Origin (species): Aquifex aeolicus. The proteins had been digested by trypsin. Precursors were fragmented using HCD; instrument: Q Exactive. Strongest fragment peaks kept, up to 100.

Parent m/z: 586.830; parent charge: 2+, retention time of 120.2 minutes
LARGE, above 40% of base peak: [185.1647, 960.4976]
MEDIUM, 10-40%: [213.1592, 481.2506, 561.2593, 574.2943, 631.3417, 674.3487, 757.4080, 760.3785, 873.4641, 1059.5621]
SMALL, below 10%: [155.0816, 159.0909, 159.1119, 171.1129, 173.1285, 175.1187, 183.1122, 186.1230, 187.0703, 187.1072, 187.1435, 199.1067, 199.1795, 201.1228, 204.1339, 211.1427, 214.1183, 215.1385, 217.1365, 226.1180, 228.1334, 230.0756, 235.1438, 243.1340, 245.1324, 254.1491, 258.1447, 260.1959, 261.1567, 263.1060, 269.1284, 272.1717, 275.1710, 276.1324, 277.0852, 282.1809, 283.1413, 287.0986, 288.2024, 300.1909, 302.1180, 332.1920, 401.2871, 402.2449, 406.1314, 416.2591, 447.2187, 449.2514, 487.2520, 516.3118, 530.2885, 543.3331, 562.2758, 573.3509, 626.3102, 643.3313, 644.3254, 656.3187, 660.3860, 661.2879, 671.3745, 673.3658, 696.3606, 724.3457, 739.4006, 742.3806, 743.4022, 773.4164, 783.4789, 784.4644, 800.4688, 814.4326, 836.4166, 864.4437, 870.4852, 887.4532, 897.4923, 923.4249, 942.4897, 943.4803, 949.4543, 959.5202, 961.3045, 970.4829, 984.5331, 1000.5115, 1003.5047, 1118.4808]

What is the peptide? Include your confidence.
#1 IVSLEDDLLR, 0.99

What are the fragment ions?
- 960.4976: y8
- 185.1647: a2
- 760.3785: y6
- 213.1592: b2
- 873.4641: y7
- 631.3417: y5
- 1059.5621: y9
- 173.1285: internal SL-CO
- 175.1187: y1
- 516.3118: y4
- 282.1809: b3-H2O
- 201.1228: internal SL
- 401.2871: y3
- 215.1385: internal LE-CO
- 187.1072: internal VS
- 300.1909: b3
- 288.2024: y2
- 243.1340: internal LE
- 943.4803: y8-NH3
- 159.1119: internal VS-CO
- 942.4897: y8-H2O
- 183.1122: internal SL-H2O
- 530.2885: y9²⁺

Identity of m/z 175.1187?
At m/z 175.1187: y1, corresponding to the last residue (R), charge 1+.

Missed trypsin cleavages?
Zero missed sites.

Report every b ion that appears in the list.
b2 and b3.

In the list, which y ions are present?
y1, y2, y3, y4, y5, y6, y7, y8 and y9.